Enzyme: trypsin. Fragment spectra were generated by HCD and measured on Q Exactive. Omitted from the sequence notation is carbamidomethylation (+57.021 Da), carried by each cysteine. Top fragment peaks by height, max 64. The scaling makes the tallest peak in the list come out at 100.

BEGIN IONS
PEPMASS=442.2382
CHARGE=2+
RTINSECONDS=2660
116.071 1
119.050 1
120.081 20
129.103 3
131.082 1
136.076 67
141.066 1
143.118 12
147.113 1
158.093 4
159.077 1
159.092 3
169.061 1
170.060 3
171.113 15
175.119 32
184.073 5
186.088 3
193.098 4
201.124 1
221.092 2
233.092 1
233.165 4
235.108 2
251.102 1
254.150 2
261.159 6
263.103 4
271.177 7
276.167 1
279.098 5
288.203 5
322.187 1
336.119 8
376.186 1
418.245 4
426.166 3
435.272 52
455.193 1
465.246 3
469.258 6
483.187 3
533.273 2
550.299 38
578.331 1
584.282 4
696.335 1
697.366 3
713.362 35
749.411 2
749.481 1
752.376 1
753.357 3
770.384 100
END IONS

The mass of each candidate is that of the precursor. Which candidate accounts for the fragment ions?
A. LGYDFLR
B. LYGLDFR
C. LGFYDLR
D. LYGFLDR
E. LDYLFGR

Which one? A, LGYDFLR. The b and y ion matches total 7 for A, 4 for B, 5 for C, 3 for D and 2 for E.

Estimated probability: 0.99
Peak assignments:
- y6, 770.384
- immonium Y, 136.076
- y3, 435.272
- y4, 550.299
- y5, 713.362
- y1, 175.119
- immonium F, 120.081
- b2, 171.113
- a2, 143.118
- int(GYD), 336.119
- y2-NH3, 271.177
- int(FL), 261.159
- y2, 288.203
- int(YD), 279.098
- y3-NH3, 418.245
- int(GY-CO), 193.098
- int(FL-CO), 233.165
- int(DF), 263.103
- y1-NH3, 158.093
- y6-NH3, 753.357
- int(YDF), 426.166
- int(GYDF), 483.187
- y4-NH3, 533.273
- int(GY), 221.092
- int(DF-CO), 235.108
- y6-H2O, 752.376
- int(DFL), 376.186
- y5-NH3, 696.335
- int(YD-CO), 251.102